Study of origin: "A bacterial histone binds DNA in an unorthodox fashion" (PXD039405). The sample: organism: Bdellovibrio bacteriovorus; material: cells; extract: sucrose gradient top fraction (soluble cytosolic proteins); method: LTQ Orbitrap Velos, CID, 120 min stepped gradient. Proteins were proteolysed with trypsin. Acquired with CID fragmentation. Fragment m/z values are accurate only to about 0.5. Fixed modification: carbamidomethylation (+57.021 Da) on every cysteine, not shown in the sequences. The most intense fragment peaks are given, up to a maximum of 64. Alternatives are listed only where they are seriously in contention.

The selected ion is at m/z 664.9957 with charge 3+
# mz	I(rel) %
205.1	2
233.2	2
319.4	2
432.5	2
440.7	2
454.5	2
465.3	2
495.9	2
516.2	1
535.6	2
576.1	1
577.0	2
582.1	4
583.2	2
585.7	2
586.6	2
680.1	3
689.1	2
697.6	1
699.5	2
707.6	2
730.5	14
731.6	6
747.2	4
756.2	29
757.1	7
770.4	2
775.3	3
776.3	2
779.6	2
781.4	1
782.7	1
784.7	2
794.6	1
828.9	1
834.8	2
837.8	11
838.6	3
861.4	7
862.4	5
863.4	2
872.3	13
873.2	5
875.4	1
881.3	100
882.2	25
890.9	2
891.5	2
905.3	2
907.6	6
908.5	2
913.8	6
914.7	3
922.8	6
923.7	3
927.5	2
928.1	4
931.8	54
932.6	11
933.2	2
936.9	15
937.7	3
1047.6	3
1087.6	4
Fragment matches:
mz,ion
432.5,y4
730.5,y7 +LGQ
1047.6,y9 +WM
707.6,y12++ +HTQ
756.2,y13++ +P
881.3,y15++ +SY
931.8,y16++ +T
233.2,b2 +MT
689.1,b11++
837.8,y14++ or b14++
872.3,y15-H2O++ or y15-NH3++
731.6,y7 isotope
Peptide matches: {"MTSYPHTQWMLGQLTAK": "99%"}
Modifications: none
Formula: C89H137N23O25S2
Theoretical neutral mass: 1991.9597 Da
Explained intensity: 57%
Measured neutral mass: 1991.965 Da